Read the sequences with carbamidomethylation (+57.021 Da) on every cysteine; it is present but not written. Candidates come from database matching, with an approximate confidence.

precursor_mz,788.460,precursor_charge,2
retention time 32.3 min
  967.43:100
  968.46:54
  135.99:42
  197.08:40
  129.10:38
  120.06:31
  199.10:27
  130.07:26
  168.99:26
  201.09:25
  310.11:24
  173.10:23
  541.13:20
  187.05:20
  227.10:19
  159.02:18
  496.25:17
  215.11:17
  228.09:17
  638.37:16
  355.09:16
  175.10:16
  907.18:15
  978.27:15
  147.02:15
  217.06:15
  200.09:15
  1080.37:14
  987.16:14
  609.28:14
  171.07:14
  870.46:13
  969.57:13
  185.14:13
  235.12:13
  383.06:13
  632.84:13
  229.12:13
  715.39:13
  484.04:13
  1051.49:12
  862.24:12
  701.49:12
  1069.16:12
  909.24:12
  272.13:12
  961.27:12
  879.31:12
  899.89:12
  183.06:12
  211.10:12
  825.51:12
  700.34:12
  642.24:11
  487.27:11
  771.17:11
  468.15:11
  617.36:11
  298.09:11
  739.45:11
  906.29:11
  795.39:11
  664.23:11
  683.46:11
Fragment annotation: 175.10 -> y1 +R, 642.24 -> y6, 870.46 -> y8 +VE, 967.43 -> y9 +P, 187.05 -> b2 +EG, 496.25 -> b5 +LPV, 609.28 -> b6 +I, 168.99 -> b2-H2O, 159.02 -> a2, 272.13 -> a3, 968.46 -> y9 M+1
Interpretation: EGLPVIPVESIPGLR - 99%
Mods: none | Theoretical neutral mass: 1574.9032 Da | Share of listed intensity explained: 26% | Bond coverage: 6 of 14 | Protein match: histone acetyltransferase (Gcn5, O76216) | Protein positions: 669-683 | Order not shown by the fragments: E1-G2, L3-V5, V8-E9, S10-L14

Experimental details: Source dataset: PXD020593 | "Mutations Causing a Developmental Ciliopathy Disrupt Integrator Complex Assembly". The study's record names Drosophila melanogaster and Homo sapiens. Experimental condition: strain: S2. The protein sample was treated with trypsin for digestion. Source instrument: Orbitrap Fusion. The fragment scans are low resolution (about ±0.5 m/z).